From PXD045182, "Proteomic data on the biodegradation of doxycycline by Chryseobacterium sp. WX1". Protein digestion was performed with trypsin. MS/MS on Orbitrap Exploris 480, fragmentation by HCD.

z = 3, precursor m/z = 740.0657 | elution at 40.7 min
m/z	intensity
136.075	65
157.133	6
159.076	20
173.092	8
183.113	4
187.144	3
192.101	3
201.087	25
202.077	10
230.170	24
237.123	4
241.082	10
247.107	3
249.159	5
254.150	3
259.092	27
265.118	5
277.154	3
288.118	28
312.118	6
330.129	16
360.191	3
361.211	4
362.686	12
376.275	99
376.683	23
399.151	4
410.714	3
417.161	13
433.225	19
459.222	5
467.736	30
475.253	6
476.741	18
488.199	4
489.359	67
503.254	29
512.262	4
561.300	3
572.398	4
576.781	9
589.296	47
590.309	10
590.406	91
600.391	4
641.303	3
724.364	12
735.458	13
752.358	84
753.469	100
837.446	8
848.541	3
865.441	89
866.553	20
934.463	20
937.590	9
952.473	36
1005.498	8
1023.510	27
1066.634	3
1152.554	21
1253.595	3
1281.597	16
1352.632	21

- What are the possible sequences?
  [TMT6plex]-MNNYISAEEAIYTIK[TMT6plex], probability 0.99

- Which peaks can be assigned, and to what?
  136.075 imm(Y)
159.076 int. SA
173.092 int. AE-CO
201.087 int. AE
230.170 tag ion
237.123 int. YT-CO
241.082 int. EE-H2O
247.107 int. YT-H2O
249.159 int. YI-CO
259.092 int. EE
265.118 int. YT
277.154 int. YI
288.118 int. SAE
312.118 int. AEE-H2O
330.129 int. AEE
361.211 b1
376.275 y1
417.161 int. SAEE
475.253 b2
489.359 y2
561.300 a3
572.398 y3-H2O
589.296 b3
590.406 y3
724.364 a4
735.458 y4-H2O
752.358 b4
753.469 y4
837.446 a5
848.541 y5-H2O
865.441 b5
866.553 y5
934.463 b6-H2O
937.590 y6
952.473 b6
1005.498 b7-H2O
1023.510 b7
1066.634 y7
1152.554 b8
1253.595 a9
1281.597 b9
1352.632 b10

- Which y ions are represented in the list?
  y1, y2, y3, y4, y5, y6 and y7.